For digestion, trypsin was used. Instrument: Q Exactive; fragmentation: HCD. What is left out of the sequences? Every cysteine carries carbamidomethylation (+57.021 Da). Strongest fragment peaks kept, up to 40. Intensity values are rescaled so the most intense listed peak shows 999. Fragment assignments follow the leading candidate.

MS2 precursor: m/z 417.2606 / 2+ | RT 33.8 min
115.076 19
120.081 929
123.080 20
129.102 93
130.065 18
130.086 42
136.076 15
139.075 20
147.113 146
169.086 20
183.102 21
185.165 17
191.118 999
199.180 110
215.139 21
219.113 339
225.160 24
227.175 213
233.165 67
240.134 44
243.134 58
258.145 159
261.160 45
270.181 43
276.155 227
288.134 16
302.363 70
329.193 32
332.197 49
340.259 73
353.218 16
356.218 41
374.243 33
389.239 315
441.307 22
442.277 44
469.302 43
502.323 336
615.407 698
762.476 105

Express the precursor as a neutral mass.
Computed: 832.507 Da. Method: (m/z − 1.00728) × 2.

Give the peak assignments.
[(120.08, "imm F"), (129.10, "y1-H2O"), (130.09, "y1-NH3"), (147.11, "y1"), (191.12, "a2"), (199.18, "LL-CO internal"), (215.14, "LE-CO internal"), (219.11, "b2"), (227.18, "LL internal"), (233.17, "FL-CO internal"), (243.13, "LE internal"), (258.15, "y2-H2O"), (261.16, "FL internal"), (276.16, "y2"), (332.20, "b3"), (340.26, "LLL internal"), (356.22, "LLE internal"), (374.24, "FLL internal"), (389.24, "y3"), (469.30, "LLLE internal"), (502.32, "y4"), (615.41, "y5"), (762.48, "y6")]

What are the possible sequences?
AFLLLEK, confident

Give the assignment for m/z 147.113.
You are looking at y1 at m/z 147.113, which corresponds to the last residue (K), charge 1+.

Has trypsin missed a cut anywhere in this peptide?
The peptide contains none.

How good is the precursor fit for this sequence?
Calculated m/z: 417.2602; error: +1.0 ppm.